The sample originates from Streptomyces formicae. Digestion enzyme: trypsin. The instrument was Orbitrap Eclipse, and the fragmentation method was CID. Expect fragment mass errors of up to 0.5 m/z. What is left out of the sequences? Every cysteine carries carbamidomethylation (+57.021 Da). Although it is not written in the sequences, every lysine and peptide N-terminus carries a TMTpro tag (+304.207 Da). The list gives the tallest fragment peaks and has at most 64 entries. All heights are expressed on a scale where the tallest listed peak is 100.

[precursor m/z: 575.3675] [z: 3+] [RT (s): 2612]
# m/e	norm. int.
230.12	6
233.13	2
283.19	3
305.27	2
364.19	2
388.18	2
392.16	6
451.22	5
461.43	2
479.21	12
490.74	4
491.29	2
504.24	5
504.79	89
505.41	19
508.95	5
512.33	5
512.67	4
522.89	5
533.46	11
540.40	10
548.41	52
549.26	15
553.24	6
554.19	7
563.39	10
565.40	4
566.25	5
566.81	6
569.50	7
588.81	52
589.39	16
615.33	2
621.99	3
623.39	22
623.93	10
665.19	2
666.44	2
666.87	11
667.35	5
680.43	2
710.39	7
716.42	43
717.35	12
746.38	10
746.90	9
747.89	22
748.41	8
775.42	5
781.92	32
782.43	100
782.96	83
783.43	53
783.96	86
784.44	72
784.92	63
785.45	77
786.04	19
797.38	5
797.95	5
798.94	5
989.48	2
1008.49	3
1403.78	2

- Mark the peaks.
  504.79 = b4++; 548.41 = y2; 588.81 = b6++; 716.42 = y4; 623.39 = y6++; 549.26 = y2 iso1; 479.21 = b2; 717.35 = y4 iso1; 666.87 = y7++; 569.50 = precursor-H2O+++; 392.16 = b1; 553.24 = b5++; 1008.49 = b4; 364.19 = a1

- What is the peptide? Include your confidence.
  SSPKPAPK
Assignment confidence: confident, 99%

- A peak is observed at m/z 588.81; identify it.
  Identity of m/z 588.81: b6++ - the first 6 residues (SSPKPA), charge 2+.

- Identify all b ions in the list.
  b1, b2, b4, b5 and b6.

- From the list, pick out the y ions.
  y2, y4, y6 and y7.

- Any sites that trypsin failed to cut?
  None present.